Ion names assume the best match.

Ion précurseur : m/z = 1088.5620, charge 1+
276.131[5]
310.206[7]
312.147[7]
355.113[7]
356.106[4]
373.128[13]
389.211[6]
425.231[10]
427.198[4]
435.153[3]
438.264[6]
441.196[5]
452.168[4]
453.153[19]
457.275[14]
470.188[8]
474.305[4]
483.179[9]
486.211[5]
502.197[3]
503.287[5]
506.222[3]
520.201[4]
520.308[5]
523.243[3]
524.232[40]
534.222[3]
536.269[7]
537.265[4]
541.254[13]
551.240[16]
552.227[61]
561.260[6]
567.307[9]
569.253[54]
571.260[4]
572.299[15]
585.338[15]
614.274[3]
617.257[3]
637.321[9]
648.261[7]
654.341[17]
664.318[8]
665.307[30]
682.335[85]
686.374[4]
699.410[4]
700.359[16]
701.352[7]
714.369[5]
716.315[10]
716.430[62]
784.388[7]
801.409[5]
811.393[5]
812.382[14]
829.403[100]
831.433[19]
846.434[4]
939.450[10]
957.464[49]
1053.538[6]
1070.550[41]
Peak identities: 276.131: FQ internal | 310.206: PVL internal | 373.128: b3 | 389.211: y3-18 | 425.231: DPVL internal | 441.196: EDPV internal | 452.168: b4-18 | 453.153: b4-17 | 457.275: PVLF internal | 470.188: b4 | 503.287: y4-17 | 520.308: y4 | 541.254: a5 | 551.240: b5-18 | 552.227: b5-17 | 569.253: b5 | 585.338: PVLFQ internal | 654.341: a6 | 664.318: b6-18 | 665.307: b6-17 | 682.335: b6 | 699.410: y6-17 | 716.430: y6 | 801.409: a7 | 811.393: b7-18 | 812.382: b7-17 | 829.403: b7 | 939.450: b8-18 | 957.464: b8 | 1070.550: parent-18
Call: QEDPVLFQL
Confidence: near certain, 99%
Formula: C50H77N11O16
Precursor error: -0.2 ppm
Intensity explained: 73%
Bond coverage: 6 of 8
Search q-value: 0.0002
Protein's organism: Homo sapiens
Precursor neutral mass: 1087.555 Da
Order not shown by the fragments: Q1-D3

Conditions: This sample is of Homo sapiens origin. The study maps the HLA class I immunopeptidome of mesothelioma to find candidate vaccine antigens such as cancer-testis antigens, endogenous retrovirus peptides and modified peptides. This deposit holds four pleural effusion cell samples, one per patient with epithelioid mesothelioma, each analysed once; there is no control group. The sample: material: pleural effusion cells; clinical group: epithelioid malignant pleural mesothelioma; extract: HLA class I peptides (W6/32 immunoprecipitation). No protease step here; the peptides were measured undigested. Data were collected on Bruker Daltonics timsTOF series.